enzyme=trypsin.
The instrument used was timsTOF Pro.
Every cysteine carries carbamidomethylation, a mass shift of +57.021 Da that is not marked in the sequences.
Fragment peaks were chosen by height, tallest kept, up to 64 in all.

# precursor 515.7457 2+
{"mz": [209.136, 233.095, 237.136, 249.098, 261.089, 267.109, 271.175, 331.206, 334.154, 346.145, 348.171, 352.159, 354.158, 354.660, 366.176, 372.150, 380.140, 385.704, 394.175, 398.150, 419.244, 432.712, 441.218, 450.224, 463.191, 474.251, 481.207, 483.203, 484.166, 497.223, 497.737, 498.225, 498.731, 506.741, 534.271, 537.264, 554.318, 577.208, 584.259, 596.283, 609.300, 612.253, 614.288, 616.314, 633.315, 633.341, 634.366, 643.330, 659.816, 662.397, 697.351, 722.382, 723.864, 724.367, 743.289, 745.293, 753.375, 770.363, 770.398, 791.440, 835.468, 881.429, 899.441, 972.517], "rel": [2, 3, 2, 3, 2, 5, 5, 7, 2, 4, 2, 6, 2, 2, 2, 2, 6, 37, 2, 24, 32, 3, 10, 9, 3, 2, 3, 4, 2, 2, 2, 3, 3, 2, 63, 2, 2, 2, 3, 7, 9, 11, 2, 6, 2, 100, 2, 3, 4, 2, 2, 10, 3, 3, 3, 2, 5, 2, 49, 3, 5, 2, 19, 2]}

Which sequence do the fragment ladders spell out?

The precursor at m/z 515.7457 with charge 2+ has a neutral mass of 1029.477 Da.

Reading the y ions from the C-terminus, with water plus a proton (19.018) as the start:
y 419.244: +400.226 = an unassigned stretch
y 534.271: +115.027 = D
y 633.341: +99.070 = V
y 770.398: +137.057 = H
y 899.441: +129.043 = E
The last y ion falls 131.04 short of MH+, which corresponds to M

b ladder from the N-terminus, baseline proton = 1.007:
b2 261.089: +260.082 = a gap (could be E + M, in either order)
b3 398.150: +137.061 = H
b4 497.223: +99.073 = V
b6 743.289: +246.066 = a gap (could be D + M, in either order)
Remainder from the last b ion to MH+ minus water: 269.18 = a gap (could be L/I + R, in either order)

Across the two ladders, b 743.289 to the complement of y 419.244: 131.04 = M

What the steps support is MEHVDM<gap 269.18>; they leave the rest open.

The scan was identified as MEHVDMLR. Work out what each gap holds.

LR weighs 269.185, for the gap of 269.18.
Its calculated mass is 1029.474 Da, and the precursor gives 1029.477.

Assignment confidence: very high
Fragment annotation:
a2 233.095
internal HV 237.136
internal EH-H2O 249.098
b2 261.089
internal EH 267.109
y2-NH3 271.175
internal VDM 346.145
internal HVD 352.159
internal EHV 366.176
b6^2 372.150
b3-H2O 380.140
y6^2 385.704
b3 398.150
y3 419.244
y7-H2O^2 441.218
y7^2 450.224
internal EHVD 481.207
internal HVDM 483.203
b4 497.223
precursor-H2O^2 506.741
y4 534.271
y5-NH3 616.314
y5 633.341
b6 743.289
y6-NH3 753.375
y6 770.398
y7-H2O 881.429
y7 899.441